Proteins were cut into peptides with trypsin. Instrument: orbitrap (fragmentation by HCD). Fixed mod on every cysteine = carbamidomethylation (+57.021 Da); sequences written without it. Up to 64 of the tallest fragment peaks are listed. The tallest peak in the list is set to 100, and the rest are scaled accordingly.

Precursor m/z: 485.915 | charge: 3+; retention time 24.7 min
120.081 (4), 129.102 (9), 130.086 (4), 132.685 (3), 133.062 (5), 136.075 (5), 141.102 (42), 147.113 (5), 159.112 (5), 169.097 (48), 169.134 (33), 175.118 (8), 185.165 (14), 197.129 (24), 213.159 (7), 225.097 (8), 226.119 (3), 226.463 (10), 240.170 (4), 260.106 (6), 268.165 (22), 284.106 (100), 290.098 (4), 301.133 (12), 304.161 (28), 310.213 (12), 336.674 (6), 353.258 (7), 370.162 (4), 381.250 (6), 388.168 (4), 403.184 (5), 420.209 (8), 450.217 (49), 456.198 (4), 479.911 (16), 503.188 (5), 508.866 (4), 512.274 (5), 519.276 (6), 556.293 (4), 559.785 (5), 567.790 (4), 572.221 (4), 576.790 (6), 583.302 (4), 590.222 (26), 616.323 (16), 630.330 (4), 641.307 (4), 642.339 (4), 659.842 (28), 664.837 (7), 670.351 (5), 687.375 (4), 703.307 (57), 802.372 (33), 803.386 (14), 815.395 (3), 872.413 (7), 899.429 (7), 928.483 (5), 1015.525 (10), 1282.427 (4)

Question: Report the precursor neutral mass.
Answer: 1454.723 Da, the result of (m/z minus 1.00728) times 3.

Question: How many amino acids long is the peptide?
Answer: Peptide length = 12 residues.

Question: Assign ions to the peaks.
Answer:
mz,ion
304.161,y2
659.842,y11^2+
616.323,y10^2+
479.911,precursor-18^3+
175.118,y1
225.097,b2
336.674,y5^2+
576.790,b10^2+
519.276,b9^2+
559.785,y9^2+
120.081,imm. F
641.307,b11^2+
556.293,b5
567.790,b10-18^2+

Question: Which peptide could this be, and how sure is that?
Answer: HSLAFLDRPDER
Assignment confidence: 99%

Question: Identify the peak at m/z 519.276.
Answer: Ion: b9^2+. m/z: 519.276. Corresponds to the first 9 residues (HSLAFLDRP), charge 2+.

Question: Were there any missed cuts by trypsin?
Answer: Missed sites: 0.